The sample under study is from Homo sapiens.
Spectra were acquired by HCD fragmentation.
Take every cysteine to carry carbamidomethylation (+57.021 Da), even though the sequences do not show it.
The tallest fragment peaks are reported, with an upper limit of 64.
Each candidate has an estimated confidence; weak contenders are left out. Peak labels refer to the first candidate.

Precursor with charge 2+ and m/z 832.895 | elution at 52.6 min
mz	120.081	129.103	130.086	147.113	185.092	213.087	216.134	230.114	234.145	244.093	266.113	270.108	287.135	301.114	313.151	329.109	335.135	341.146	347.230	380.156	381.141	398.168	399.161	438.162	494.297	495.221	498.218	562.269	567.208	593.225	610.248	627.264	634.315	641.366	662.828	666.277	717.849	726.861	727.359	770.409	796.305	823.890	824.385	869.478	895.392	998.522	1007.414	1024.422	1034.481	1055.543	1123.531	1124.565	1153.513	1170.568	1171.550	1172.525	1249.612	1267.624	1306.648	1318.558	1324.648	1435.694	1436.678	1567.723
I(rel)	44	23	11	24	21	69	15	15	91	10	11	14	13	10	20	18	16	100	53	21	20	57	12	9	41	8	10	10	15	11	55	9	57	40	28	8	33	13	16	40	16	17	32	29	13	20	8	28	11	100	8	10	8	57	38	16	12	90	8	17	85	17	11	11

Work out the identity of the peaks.
147.113: y1 +K
234.145: y2 +S
347.230: y3 +L
494.297: y4 +F
641.366: y5 +F
770.409: y6 +E
869.478: y7 +V
998.522: y8 +E
1055.543: y9 +G
1170.568: y10 +N(+0.98)
1267.624: y11 +P
634.315: y11(2+)
1324.648: y12 +G
662.828: y12(2+)
726.861: y13(2+) +Q
1567.723: y14 +D
213.087: b2 +PD
341.146: b3 +Q
398.168: b4 +G
495.221: b5 +P
610.248: b6 +N(+0.98)
796.305: b8 +GE
1024.422: b10 +VE
1318.558: b12 +FF
129.103: y1-18
130.086: y1-17
216.134: y2-18
1249.612: y11-18
717.849: y13-18(2+)
380.156: b4-18
381.141: b4-17
593.225: b6-17
185.092: a2
313.151: a3
823.890: parent-18(2+)
824.385: parent-17(2+)
244.093: internal DQ
270.108: internal GPN(+0.98)
301.114: internal DQG
498.218: internal PN(+0.98)GEV
627.264: internal PN(+0.98)GEVE
120.081: immonium F
727.359: y13(2+) isotope

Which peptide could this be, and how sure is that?
1. PDQGPN(+0.98)GEVEFFLSK	99%

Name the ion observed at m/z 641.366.
The ion y5 gives the peak at m/z 641.366; it corresponds to the last 5 residues (FFLSK), charge 1+.

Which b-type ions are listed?
b2, b3, b4, b5, b6, b8, b10 and b12.

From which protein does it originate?
Protocadherin-12 (PCDH12, Q9NPG4), residues 271 to 285.